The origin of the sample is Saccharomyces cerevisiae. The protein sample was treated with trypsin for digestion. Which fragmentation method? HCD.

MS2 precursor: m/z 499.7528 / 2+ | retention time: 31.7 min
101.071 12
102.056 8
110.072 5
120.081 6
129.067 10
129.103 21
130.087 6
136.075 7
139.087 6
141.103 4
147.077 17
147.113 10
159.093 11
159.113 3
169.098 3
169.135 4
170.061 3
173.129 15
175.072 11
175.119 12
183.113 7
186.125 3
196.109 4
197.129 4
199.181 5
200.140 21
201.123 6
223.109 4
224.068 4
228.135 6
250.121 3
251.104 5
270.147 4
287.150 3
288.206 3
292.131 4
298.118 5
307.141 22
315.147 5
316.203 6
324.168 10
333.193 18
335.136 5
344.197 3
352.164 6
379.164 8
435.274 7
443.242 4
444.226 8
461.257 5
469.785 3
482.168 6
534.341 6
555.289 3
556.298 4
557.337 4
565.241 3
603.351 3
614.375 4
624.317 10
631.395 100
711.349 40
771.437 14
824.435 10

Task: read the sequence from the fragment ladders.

With m/z 499.7528 and charge 2+, the precursor has a neutral mass of 997.491 Da.

Reading the y ions from the C-terminus, with water plus a proton (19.018) as the start:
y1 147.113: +128.095 = K
y2 333.193: +186.080 = W
y3 461.257: +128.064 = Q
y4 624.317: +163.060 = Y
y5 711.349: +87.032 = S
y6 824.435: +113.086 = L/I
Step from the last y ion to MH+: 174.06 = a gap consistent with A + C, or S + S

That gives [174.06]LSYQWK; these steps do not settle the rest. Any L could be I.

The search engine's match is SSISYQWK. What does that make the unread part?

174.06: SS, 174.064 by calculation
The whole peptide comes to 997.487 Da, against 997.491 measured.

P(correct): 0.99
Fragment assignments: {"147.113": "y1", "333.193": "y2", "461.257": "y3", "624.317": "y4", "711.349": "y5", "824.435": "y6", "175.072": "b2", "129.103": "y1-H2O", "130.087": "y1-NH3", "443.242": "y3-H2O", "444.226": "y3-NH3", "270.147": "b3-H2O", "147.077": "a2", "379.164": "internal-SYQ", "565.241": "internal-SYQW", "101.071": "immonium Q", "136.075": "immonium Y", "159.093": "immonium W"}